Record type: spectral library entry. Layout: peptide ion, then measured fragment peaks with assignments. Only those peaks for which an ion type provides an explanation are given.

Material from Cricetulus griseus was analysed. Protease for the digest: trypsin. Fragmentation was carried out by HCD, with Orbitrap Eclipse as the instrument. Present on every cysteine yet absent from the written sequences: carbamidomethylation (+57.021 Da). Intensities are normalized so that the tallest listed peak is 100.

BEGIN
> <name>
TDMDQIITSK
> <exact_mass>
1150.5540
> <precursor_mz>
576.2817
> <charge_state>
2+
Mass	height [%]	assignment
129.102	55.1	y1-H2O
130.086	15.9	y1-NH3
147.112	46.3	y1
189.087	52.4	a2
197.129	12.4	int. IT-H2O
215.138	39.1	int. IT
217.081	96.0	b2
234.144	28.3	y2
247.074	13.4	int. DM
335.191	68.7	y3
375.133	16.4	int. MDQ
448.275	39.2	y4
561.361	27.5	y5
672.395	19.0	y6-NH3
689.414	30.5	y6
804.444	83.6	y7
935.482	100.0	y8
1050.507	20.6	y9
END
Confidence: 99%

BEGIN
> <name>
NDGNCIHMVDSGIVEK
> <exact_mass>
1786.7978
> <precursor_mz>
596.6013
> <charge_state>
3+
Mass	height [%]	assignment
202.082	57.8	a2
230.076	13.0	b2
258.144	11.2	y2-H2O
259.103	29.7	a3
276.157	11.5	y2
375.221	12.7	y3
489.256	12.1	y9^2+
557.780	17.7	y10^2+
632.358	17.4	y6
694.340	13.1	y12^2+
747.398	20.5	y7
779.866	29.2	y14^2+
837.383	16.6	y15^2+
846.448	16.0	y8
977.501	100.0	y9
1114.553	22.9	y10
END
Confidence: 99%